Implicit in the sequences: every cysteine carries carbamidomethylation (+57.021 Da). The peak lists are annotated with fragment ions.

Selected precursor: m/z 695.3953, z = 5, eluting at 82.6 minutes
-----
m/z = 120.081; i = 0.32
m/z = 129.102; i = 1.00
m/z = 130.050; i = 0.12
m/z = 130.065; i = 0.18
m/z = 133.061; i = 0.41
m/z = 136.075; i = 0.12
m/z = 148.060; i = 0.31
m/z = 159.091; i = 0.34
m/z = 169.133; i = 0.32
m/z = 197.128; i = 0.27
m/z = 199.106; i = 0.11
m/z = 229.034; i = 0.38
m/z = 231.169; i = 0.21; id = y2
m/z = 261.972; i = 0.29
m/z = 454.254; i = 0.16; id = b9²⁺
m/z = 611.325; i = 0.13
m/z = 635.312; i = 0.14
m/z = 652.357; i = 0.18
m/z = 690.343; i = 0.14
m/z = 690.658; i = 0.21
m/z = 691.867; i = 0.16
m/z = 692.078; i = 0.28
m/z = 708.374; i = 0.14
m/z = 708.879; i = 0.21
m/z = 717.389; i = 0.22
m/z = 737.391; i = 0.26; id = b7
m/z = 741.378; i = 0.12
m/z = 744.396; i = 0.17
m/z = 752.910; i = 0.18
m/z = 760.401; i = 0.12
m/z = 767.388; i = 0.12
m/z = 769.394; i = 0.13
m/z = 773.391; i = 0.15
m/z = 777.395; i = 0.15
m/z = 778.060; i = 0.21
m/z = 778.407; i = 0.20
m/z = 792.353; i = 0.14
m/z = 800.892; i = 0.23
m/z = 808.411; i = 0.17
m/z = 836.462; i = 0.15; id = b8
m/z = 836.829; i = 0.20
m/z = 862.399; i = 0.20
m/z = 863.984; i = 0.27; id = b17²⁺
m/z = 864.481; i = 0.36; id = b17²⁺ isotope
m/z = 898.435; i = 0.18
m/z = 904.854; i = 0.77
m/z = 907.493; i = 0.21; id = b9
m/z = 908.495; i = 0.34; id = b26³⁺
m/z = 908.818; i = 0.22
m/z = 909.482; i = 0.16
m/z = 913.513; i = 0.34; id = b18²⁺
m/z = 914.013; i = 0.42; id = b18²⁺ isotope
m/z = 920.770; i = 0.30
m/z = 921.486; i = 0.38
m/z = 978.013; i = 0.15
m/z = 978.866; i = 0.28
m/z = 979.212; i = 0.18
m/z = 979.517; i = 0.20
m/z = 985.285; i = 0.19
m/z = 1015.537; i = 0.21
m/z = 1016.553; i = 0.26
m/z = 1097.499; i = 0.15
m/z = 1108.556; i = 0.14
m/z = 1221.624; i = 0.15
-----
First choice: KVHDSAVVAPVKNQGPVVPESVKNQDPILPVLV, uncertain
Neutral mass: 3471.940 Da

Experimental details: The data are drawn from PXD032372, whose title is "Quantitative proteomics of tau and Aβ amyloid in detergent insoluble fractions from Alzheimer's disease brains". Biological source: Homo sapiens. Sample details: material: frontal cortex; clinical group: Alzheimer's disease. The digesting enzyme was Lys-N. Which instrument and fragmentation? Orbitrap Eclipse and HCD.